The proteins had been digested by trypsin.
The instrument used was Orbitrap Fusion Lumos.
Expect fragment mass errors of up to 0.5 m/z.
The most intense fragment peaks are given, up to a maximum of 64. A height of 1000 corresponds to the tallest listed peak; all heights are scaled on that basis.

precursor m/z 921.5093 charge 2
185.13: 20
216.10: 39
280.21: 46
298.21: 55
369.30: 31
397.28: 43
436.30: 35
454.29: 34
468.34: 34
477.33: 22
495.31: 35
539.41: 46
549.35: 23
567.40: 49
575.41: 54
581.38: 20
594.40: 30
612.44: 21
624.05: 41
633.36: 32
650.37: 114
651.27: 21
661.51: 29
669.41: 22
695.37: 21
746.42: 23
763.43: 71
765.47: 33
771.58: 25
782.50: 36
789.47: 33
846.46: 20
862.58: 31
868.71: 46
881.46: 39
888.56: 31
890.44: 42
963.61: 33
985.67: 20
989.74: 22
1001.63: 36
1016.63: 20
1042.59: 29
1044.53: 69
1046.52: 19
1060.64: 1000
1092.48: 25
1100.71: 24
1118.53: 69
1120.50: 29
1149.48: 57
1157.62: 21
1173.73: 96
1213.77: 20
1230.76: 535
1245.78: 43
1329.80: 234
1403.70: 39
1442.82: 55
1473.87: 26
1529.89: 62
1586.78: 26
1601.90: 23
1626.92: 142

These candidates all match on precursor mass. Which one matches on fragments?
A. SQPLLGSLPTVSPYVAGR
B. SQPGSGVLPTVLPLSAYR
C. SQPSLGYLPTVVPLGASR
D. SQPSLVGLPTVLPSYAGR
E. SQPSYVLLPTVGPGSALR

D, sequence SQPSLVGLPTVLPSYAGR.

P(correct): 99%
Identified fragments: 216.10 -> b2 | 495.31 -> b5-H2O | 594.40 -> b6-H2O | 612.44 -> b6 | 633.36 -> y6-NH3 | 650.37 -> y6 | 651.27 -> y6 M+1 | 669.41 -> b7 | 746.42 -> y7-NH3 | 763.43 -> y7 | 782.50 -> b8 | 1042.59 -> y10-H2O | 1060.64 -> y10 | 1173.73 -> y11 | 1213.77 -> y12-NH3 | 1230.76 -> y12 | 1329.80 -> y13 | 1442.82 -> y14 | 1529.89 -> y15 | 1626.92 -> y16